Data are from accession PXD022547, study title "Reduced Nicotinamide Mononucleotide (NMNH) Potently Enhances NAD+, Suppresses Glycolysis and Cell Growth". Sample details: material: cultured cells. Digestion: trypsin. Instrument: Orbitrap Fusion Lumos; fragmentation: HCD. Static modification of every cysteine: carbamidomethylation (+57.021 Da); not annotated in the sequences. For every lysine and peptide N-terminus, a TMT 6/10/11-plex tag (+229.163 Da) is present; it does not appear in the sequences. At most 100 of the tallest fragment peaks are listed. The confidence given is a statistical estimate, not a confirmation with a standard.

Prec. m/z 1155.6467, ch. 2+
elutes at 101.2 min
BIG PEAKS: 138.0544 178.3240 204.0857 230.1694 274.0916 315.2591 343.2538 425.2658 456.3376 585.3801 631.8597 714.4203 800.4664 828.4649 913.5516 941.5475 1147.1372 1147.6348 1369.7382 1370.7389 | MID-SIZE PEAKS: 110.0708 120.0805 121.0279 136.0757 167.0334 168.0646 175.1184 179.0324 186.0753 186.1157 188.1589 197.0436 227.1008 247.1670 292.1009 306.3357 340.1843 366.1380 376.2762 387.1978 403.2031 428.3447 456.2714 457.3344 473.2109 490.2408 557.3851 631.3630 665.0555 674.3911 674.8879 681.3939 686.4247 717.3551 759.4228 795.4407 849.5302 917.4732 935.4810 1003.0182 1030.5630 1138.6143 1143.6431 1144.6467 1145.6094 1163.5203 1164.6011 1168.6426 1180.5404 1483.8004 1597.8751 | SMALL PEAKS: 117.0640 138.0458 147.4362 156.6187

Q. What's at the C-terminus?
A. R, that is, arginine.

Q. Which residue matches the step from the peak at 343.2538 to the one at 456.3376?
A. A difference of 113.0838 is observed; it matches leucine or isoleucine (L/I), residue mass 113.0841.

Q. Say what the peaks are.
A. 175.1184 y1 +R, 403.2031 y3 +NN, 490.2408 y4 +S, 717.3551 y6 +NL, 917.4732 y8 +SL, 1030.5630 y9 +L, 1143.6431 y10 +L, 1369.7382 y12 +PE, 343.2538 b1 +I, 456.3376 b2 +I, 585.3801 b3 +E, 714.4203 b4 +E, 828.4649 b5 +N, 941.5475 b6 +I, 473.2109 y4-NH3, 315.2591 a1, 428.3447 a2, 557.3851 a3, 686.4247 a4, 800.4664 a5, 913.5516 a6, 1147.1372 parent-NH3++, 340.1843 internal IPE, 230.1694 tag ion, 1144.6467 y10 M+1, 1147.6348 parent-NH3++ M+1, 1370.7389 y12 M+1

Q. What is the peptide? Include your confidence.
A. IIEENIPELLSLNLSNNR
How sure: 99%